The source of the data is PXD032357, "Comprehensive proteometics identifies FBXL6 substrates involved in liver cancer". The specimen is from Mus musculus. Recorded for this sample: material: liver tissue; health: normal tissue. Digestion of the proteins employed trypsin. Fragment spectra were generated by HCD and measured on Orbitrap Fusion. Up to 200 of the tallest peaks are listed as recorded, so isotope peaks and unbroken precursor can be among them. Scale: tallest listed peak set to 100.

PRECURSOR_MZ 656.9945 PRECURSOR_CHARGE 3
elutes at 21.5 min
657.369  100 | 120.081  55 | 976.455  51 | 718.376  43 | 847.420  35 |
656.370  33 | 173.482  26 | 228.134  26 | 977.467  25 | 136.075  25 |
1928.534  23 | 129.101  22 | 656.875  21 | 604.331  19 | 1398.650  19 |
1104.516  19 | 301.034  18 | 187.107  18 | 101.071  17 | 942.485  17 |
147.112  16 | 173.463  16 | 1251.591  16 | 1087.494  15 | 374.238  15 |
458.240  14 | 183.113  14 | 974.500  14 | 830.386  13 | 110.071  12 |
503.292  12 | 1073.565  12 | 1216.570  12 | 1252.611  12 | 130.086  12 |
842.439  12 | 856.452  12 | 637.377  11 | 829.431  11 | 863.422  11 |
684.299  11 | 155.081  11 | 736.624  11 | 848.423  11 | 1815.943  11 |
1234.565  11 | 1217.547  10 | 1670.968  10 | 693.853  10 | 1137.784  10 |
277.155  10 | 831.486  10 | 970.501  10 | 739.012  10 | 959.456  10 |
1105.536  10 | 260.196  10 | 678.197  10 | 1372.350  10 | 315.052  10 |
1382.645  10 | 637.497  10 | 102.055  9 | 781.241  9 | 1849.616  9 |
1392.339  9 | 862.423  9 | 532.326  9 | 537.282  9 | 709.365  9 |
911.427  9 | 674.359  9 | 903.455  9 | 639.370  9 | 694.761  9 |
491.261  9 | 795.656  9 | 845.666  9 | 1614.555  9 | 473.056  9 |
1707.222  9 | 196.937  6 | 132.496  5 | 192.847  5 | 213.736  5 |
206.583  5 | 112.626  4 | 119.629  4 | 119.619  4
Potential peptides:
  INTK[+114.0429]FFQEENTENLK	near certain
Mods: a diglycine remnant of ubiquitin on K4
Elemental formula: C86H133N23O30
Calculated mass: 1967.9589 Da
Mass error: +1.4 ppm
Intensity explained: 33%
Cleavages seen: 10 of 14
From protein: 26S proteasome non-ATPase regulatory subunit 12 (Psmd12, Q9D8W5)
Location: 209-223
Observed mass: 1967.962 Da
Residues the ladder does not order: I1-N2, T3-K4, T11-E12
Peak identities: immonium Q 101.07; immonium E 102.06; immonium F 120.08; y1-18 129.10; y1-17 130.09; y1 147.11; b2 228.13; y2 260.20; b4-18(2+) 277.16; y3 374.24; int(TK[+114.0429]F) 491.26; int(K[+114.0429]FF) 537.28; y5 604.33; y7-17 830.39; y7 847.42; y7 M+1 848.42; y13-18(2+) 862.42; y8 976.46; y9-17 1087.49; y9 1104.52; b8-17 1105.54; b9-17 1234.57; b9 1251.59; y11 1398.65